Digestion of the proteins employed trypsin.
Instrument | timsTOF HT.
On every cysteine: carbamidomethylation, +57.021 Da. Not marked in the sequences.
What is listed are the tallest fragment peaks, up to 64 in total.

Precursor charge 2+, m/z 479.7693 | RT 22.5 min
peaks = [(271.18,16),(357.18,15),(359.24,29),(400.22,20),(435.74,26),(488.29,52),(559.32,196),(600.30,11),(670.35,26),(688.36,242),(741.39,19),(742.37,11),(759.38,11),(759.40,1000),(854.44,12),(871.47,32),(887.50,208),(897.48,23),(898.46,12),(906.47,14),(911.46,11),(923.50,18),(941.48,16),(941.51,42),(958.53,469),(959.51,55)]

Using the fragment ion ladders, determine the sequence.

The precursor m/z of 479.7693 at charge 2+ translates to a neutral mass of 957.524 Da.

y ions, from the C-terminus, starting at water plus a proton (19.018):
y? 359.24: +340.22 = residues not identified by this step
y? 488.29: +129.05 = E
y? 559.32: +71.03 = A
y? 688.36: +129.04 = E
y? 759.40: +71.04 = A
y? 887.50: +128.10 = K
The last y ion falls 71.03 short of MH+, which corresponds to A

b series from the N-terminal end, starting value H+ (1.007):
b? 271.18: +270.17 = residues not identified by this step
b? 400.22: +129.04 = E
b? 600.30: +200.08 = a gap that fits A + E (order open)
Delta (MH+ - H2O - last b): 340.22 = residues not identified by this step

Sequence with mass gaps: AKAEAE{340.22}.

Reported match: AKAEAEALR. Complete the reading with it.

- ALR: calculated 340.222, observed 340.22
Calculated mass 957.524 Da; observed 957.524 Da.

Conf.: 0.99
Ions assigned:
y3 +ALR	359.24
y4 +E	488.29
y5 +A	559.32
y6 +E	688.36
y7 +A	759.40
y8 +K	887.50
b3 +AKA	271.18
b4 +E	400.22
b6 +AE	600.30
y6-18	670.35
y7-18	741.39
y7-17	742.37
y8-17(2+)	435.74
precursor	958.53